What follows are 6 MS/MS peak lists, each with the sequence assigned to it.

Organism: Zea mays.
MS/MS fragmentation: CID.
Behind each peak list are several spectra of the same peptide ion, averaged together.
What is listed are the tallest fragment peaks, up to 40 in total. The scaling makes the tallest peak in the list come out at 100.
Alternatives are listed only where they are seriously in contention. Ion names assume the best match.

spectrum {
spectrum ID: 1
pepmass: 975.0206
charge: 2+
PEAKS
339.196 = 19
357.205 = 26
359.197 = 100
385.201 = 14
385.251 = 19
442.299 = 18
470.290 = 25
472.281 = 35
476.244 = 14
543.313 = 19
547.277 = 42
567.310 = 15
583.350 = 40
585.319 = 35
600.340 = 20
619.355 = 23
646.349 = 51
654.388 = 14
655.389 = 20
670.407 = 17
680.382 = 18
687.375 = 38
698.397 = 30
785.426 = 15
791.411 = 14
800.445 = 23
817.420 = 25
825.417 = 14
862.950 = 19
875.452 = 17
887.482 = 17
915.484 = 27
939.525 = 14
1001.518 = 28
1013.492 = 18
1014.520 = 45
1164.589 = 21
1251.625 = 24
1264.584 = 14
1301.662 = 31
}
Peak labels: 359.197 [y3 +PSR] | 472.281 [y4 +I] | 543.313 [y5 +A] | 600.340 [y6 +G] | 687.375 [y7 +S] | 800.445 [y8 +L] | 887.482 [y9 +S] | 1001.518 [y10 +N] | 1164.589 [y11 +Y] | 1251.625 [y12 +S] | 825.417 [y16²⁺] | 357.205 [b4] | 470.290 [b5 +L] | 585.319 [b6 +D] | 698.397 [b7 +L] | 785.426 [b8 +S] | 339.196 [b4-H2O] | 567.310 [b6-H2O] | 680.382 [b7-H2O] | 442.299 [a5] | 670.407 [a7] | 385.201 [int VGLD]
Best hit: SLVGLDLSYNSLSGAIPSR (99%)
Calculated mass: 1948.0266 Da

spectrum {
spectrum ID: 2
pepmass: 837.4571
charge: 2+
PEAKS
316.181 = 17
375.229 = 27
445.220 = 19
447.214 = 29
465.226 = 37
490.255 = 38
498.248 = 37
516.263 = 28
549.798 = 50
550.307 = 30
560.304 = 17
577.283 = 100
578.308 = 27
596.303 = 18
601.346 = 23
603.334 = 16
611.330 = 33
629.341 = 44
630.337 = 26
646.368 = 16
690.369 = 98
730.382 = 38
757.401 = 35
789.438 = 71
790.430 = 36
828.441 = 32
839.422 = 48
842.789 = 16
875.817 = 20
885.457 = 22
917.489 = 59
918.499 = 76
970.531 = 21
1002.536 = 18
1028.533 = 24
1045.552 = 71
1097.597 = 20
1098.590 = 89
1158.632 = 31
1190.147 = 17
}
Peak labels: 375.229 [y3 +SLR] | 490.255 [y4 +N[Deamidated]] | 577.283 [y5 +S] | 690.369 [y6 +L] | 789.438 [y7 +V] | 917.489 [y8 +Q] | 1045.552 [y9 +Q] | 1158.632 [y10 +L] | 730.382 [y13²⁺ +TEA] | 316.181 [b3 +TLT] | 445.220 [b4 +E] | 516.263 [b5 +A] | 629.341 [b6 +L] | 757.401 [b7 +Q] | 885.457 [b8 +Q] | 1097.597 [b10 +VL] | 1028.533 [y9-NH3] | 498.248 [b5-H2O] | 611.330 [b6-H2O] | 601.346 [a6] | 828.441 [prec-H2O²⁺] | 630.337 [b6 13C] | 790.430 [y7 13C]
Best hit: TLTEALQQVLSN[Deamidated]SLR (99%)
Calculated mass: 1672.8996 Da

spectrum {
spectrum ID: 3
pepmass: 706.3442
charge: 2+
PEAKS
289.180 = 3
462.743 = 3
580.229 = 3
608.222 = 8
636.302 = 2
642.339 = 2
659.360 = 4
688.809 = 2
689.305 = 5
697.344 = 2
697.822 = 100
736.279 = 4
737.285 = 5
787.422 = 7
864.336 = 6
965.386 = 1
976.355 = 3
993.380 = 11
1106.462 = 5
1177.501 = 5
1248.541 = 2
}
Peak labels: 289.180 [y3 +AAK] | 659.360 [y6 +QEI] | 787.422 [y7 +Q] | 462.743 [y8²⁺ +H] | 642.339 [y6-NH3] | 608.222 [b5-NH3] | 736.279 [b6-NH3] | 864.336 [b7-NH3] | 993.380 [b8-NH3] | 1106.462 [b9-NH3] | 1177.501 [b10-NH3] | 1248.541 [b11-NH3] | 697.344 [prec-H2O²⁺] | 697.822 [prec-NH3²⁺]
Best hit: QEETHQQEIAAK (90%)
Calculated mass: 1410.6739 Da

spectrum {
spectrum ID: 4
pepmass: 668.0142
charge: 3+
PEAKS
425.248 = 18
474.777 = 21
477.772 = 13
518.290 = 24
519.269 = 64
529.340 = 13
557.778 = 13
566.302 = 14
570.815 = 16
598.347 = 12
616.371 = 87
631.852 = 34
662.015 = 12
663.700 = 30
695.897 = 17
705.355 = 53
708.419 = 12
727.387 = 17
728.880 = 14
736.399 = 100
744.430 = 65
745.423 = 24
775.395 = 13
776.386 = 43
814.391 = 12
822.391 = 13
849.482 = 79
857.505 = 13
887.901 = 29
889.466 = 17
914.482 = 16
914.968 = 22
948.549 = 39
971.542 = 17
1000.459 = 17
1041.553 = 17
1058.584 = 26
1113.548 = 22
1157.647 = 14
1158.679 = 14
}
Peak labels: 519.269 [y5] | 705.355 [y6 +W] | 776.386 [y7 +A] | 889.466 [y8 +L] | 914.482 [y16²⁺] | 1000.459 [b9] | 1113.548 [b10 +L] | 598.347 [y11-NH3²⁺] | 662.015 [prec-H2O³⁺]
Best hit: SSN[Deamidated]GWEKPILLAWGISDK (90%)
Calculated mass: 2001.0207 Da

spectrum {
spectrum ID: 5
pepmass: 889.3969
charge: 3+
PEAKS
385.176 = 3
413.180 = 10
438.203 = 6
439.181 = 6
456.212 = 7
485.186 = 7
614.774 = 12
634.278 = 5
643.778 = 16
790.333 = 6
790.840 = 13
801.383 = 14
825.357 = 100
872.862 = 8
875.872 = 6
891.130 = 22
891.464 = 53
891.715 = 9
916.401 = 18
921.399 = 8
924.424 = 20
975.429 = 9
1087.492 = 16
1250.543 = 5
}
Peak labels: 825.357 [y7] | 413.180 [y7²⁺] | 924.424 [y8 +V] | 1087.492 [y9 +Y] | 1250.543 [y10 +Y] | 875.872 [y15²⁺] | 385.176 [b3 +QQQ] | 456.212 [b4 +A] | 801.383 [b7 +PTF] | 916.401 [b8 +D] | 438.203 [b4-H2O] | 439.181 [b4-NH3]
Best hit: QQQAPTFDPNTGMYYVPMQQNAH (90%)
Calculated mass: 2665.1690 Da

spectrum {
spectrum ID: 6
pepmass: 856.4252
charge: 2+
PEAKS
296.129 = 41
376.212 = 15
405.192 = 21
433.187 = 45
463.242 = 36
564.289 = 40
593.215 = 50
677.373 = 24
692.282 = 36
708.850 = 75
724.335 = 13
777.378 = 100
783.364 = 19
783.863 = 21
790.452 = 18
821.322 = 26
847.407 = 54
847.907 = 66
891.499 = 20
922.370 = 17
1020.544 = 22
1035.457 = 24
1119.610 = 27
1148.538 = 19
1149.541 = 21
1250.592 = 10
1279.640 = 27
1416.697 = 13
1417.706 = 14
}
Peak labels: 376.212 [y3 +QTK] | 463.242 [y4 +S] | 564.289 [y5 +T] | 677.373 [y6 +L] | 790.452 [y7 +L] | 891.499 [y8 +T] | 1020.544 [y9 +E] | 1119.610 [y10 +V] | 1279.640 [y11 +C[Carbamidomethyl]] | 1416.697 [y12 +H] | 708.850 [y12²⁺] | 777.378 [y13²⁺ +H] | 296.129 [b3 +SAH] | 433.187 [b4 +H] | 593.215 [b5 +C[Carbamidomethyl]] | 692.282 [b6 +V] | 821.322 [b7 +E] | 922.370 [b8 +T] | 1035.457 [b9 +L] | 1148.538 [b10 +L] | 783.364 [b14²⁺] | 405.192 [a4] | 847.407 [prec-H2O²⁺] | 847.907 [prec-NH3²⁺] | 783.863 [b14²⁺ 13C] | 1149.541 [b10 13C] | 1417.706 [y12 13C]
Best hit: SAHHC[Carbamidomethyl]VETLLTSQTK (99%)
Calculated mass: 1710.8359 Da